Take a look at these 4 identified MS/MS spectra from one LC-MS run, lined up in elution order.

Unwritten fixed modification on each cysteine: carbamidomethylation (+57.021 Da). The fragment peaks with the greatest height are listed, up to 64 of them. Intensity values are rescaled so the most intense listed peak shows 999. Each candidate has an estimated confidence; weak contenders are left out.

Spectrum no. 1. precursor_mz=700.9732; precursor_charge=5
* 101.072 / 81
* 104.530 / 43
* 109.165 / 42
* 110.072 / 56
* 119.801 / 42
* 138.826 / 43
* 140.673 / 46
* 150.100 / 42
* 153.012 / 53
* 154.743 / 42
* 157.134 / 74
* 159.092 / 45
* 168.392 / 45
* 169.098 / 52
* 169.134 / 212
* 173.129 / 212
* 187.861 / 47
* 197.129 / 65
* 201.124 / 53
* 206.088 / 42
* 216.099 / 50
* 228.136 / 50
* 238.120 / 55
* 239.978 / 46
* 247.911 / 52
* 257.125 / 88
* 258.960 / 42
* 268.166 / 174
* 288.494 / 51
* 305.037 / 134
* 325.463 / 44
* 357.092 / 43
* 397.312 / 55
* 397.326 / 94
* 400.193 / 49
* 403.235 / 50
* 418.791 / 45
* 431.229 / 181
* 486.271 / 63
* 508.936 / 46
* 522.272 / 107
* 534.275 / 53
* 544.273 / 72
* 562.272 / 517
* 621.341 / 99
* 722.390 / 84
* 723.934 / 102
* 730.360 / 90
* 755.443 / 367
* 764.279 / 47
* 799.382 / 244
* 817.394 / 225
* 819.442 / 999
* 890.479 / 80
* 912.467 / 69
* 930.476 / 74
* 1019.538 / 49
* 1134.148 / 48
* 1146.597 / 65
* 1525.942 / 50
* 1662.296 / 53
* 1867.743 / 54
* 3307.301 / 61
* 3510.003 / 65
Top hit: PVAYMPASIVTSQQPAGHAIHVVQQAPTVTM(ox)VR
P(correct): 90%
Formula: C154H250N44O45S2; Precursor error: +6.5 ppm; Species: Homo sapiens; Order not shown by the fragments: P1-V2, P6-A7, V10-V23, T30-R33
Annotated peaks: {"y7": 819.442, "b5": 562.272, "y7-CH4SO": 755.443, "b8-H2O": 799.382, "b8": 817.394, "internal-SI-CO": 173.129, "a2": 169.134, "b4": 431.229, "b3": 268.166, "y4": 522.272, "y5": 621.341, "b7": 730.360, "internal-QQ": 257.125, "y6": 722.390, "imm Q": 101.072, "y8": 890.479, "b9": 930.476, "b9-H2O": 912.467, "b2": 197.129, "y10": 1146.597, "imm H": 110.072, "a5": 534.275, "internal-SI": 201.124, "internal-PA": 169.098, "a4": 403.235, "internal-SQ": 216.099, "internal-VQ": 228.136}

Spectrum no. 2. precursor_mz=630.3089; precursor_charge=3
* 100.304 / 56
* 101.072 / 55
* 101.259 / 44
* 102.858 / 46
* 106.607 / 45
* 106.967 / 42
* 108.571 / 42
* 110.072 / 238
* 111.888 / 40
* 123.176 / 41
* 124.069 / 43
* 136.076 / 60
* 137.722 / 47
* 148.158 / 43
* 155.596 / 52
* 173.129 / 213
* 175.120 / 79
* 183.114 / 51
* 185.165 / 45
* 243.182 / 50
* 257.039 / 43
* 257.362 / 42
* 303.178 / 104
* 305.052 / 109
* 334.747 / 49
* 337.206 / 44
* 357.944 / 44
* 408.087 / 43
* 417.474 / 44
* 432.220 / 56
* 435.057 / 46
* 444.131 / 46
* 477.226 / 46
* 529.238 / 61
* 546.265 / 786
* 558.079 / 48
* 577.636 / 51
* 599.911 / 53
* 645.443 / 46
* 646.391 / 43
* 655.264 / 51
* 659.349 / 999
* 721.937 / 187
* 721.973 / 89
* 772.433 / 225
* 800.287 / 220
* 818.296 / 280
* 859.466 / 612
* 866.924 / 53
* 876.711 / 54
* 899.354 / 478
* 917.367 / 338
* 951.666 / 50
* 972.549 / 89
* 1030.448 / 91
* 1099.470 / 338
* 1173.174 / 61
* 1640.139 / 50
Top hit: DDFHSDTVLSILNEQR
P(correct): 99%
Formula: C80H125N23O30; Precursor error: +4.5 ppm; Species: Homo sapiens; Order not shown by the fragments: D1-T7
Annotated peaks: {"y5": 659.349, "y4": 546.265, "y7": 859.466, "b8-H2O": 899.354, "b8": 917.367, "b10-H2O": 1099.470, "b7": 818.296, "imm H": 110.072, "y6": 772.433, "b7-H2O": 800.287, "y2": 303.178, "b9": 1030.448, "y8": 972.549, "y1": 175.120, "y4-NH3": 529.238, "y3": 432.220, "imm Q": 101.072}

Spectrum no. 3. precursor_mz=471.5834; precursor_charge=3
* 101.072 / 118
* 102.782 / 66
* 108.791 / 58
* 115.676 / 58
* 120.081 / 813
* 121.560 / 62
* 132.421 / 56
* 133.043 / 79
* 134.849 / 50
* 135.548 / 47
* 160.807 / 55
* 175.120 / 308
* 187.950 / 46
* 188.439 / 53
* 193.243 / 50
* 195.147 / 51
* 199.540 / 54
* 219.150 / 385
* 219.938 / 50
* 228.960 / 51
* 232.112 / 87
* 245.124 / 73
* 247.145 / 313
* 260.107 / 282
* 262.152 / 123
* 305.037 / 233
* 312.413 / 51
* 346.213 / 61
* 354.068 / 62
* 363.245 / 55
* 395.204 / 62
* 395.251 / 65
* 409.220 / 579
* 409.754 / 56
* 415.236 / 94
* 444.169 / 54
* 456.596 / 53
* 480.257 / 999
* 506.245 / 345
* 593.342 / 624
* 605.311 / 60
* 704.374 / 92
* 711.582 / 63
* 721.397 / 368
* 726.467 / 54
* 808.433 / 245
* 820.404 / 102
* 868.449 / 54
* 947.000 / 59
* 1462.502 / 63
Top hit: FVVCVSQLAFSR
P(correct): 99%
Formula: C64H101N17O17S; Precursor error: +0.1 ppm; Species: Homo sapiens; Order not shown by the fragments: F1-V2
Annotated peaks: {"y4": 480.257, "imm F": 120.081, "y5": 593.342, "y3": 409.220, "a2": 219.150, "y6": 721.397, "b4": 506.245, "b2": 247.145, "y1": 175.120, "internal-VC": 260.107, "y7": 808.433, "y2": 262.152, "imm Q": 101.072, "b7": 820.404, "y6-NH3": 704.374, "internal-VC-CO": 232.112, "imm C(cam)": 133.043, "y2-NH3": 245.124, "b3": 346.213, "b5": 605.311}

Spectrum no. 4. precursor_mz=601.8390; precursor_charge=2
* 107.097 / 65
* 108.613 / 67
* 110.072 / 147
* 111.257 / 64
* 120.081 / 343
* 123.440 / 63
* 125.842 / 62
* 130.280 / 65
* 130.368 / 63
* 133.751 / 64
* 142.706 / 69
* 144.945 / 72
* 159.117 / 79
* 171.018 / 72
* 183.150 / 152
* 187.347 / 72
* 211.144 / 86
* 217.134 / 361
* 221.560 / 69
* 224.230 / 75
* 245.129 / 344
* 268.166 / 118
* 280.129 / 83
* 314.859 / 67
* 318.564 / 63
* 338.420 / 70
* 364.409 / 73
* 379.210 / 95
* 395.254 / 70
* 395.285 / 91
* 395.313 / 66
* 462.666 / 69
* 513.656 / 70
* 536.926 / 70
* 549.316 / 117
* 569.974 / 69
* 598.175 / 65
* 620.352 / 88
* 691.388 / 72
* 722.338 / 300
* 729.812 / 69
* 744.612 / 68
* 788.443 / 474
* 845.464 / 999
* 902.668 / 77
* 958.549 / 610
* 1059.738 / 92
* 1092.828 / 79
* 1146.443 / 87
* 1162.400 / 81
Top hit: FPLGPAAAVFGR
P(correct): 99%
Formula: C58H87N15O13; Precursor error: +2.2 ppm; Species: Homo sapiens; Order not shown by the fragments: F1-P2, A8-V9, F10-R12
Annotated peaks: {"y9": 845.464, "y10": 958.549, "y8": 788.443, "a2": 217.134, "b2": 245.129, "imm F": 120.081, "internal-PL-CO": 183.150, "internal-PLG": 268.166, "y5": 549.316, "y3": 379.210, "y6": 620.352, "internal-PL": 211.144, "y7": 691.388}

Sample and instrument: The sample comes from Homo sapiens. The proteins underwent trypsin digestion. Ion dissociation was performed by HCD.